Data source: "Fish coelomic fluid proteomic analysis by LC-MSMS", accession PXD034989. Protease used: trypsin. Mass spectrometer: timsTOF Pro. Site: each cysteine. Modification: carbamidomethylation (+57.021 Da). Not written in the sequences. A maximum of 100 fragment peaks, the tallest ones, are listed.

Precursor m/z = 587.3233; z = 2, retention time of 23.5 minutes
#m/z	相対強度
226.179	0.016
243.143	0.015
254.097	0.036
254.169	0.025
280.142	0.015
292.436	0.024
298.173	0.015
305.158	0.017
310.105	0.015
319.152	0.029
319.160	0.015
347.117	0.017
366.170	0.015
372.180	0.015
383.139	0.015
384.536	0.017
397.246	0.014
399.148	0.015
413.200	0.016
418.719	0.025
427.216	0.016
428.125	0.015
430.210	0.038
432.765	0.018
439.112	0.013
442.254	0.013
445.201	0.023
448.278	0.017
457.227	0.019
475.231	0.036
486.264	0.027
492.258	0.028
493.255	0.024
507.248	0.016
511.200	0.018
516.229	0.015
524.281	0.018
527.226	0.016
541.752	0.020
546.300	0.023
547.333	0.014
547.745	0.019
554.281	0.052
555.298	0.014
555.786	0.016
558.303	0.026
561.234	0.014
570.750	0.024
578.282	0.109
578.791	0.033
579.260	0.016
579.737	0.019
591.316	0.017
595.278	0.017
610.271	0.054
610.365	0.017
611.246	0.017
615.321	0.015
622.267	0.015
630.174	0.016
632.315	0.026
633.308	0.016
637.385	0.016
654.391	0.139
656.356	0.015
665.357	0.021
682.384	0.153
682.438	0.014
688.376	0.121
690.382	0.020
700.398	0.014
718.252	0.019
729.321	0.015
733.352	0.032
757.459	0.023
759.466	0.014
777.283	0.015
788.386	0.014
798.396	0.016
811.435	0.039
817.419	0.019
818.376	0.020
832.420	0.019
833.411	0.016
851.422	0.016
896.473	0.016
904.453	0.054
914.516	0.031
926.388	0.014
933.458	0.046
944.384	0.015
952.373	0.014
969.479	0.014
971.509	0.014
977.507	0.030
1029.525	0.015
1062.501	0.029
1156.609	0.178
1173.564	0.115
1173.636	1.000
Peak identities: y4+ 492.258, y5+ 591.316, y6+ 688.376, y7+ 817.419, y8+ 904.453, b4+ 486.264, b6+ 682.384, y4-NH3+ 475.231, b6-NH3+ 665.357, a6+ 654.391, prec+ 1173.636
ID: RLSEPVPYGR (0.90)
Modified residues: none | Bonds covered: 5 of 9